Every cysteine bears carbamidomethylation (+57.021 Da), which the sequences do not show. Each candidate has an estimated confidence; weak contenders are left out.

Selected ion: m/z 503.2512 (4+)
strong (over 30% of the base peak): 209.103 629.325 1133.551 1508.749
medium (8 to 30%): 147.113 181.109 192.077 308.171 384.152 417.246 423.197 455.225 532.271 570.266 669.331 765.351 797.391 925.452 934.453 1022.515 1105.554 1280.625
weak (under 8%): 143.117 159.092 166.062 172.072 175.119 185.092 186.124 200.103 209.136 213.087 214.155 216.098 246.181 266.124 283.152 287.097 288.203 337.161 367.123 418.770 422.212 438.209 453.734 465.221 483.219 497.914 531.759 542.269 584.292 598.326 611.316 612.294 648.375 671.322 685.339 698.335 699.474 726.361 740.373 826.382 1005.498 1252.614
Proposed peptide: AHVDFVAGHAQFTPDGNVK 99%
Calculated mass: 2008.9755 Da | Error: +0.1 ppm | Share of listed intensity explained: 68% | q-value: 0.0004 | Organism: Nematostella vectensis | Neutral mass: 2008.976 Da
Fragment matches: y6 = 629.325, b11 = 1133.551, b2 = 209.103, b5 = 570.266, b9 = 934.453, y4 = 417.246, y5 = 532.271, b3 = 308.171, int. PDGN = 384.152, a11 = 1105.554, y1 = 147.113, b4 = 423.197, b8 = 797.391, b6 = 669.331, a2 = 181.109, b12 = 1280.625, int. PDGNV = 483.219, int. AGH = 266.124, y2 = 246.181, a5 = 542.269, y6-NH3 = 612.294, y12-H2O = 1252.614, int. HAQ = 337.161, int. DGN = 287.097, int. PD = 213.087, int. GN = 172.072, y6-H2O = 611.316, int. PD-CO = 185.092, b10 = 1005.498, int. AQ = 200.103, y13²⁺ = 671.322, b7 = 740.373

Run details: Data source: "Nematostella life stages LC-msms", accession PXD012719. The sample was obtained from Nematostella vectensis. The protein sample was treated with trypsin for digestion. Data were collected on Q Exactive. The peak lists were processed by MaxQuant, which moves fragments of known charge to their 1+ m/z.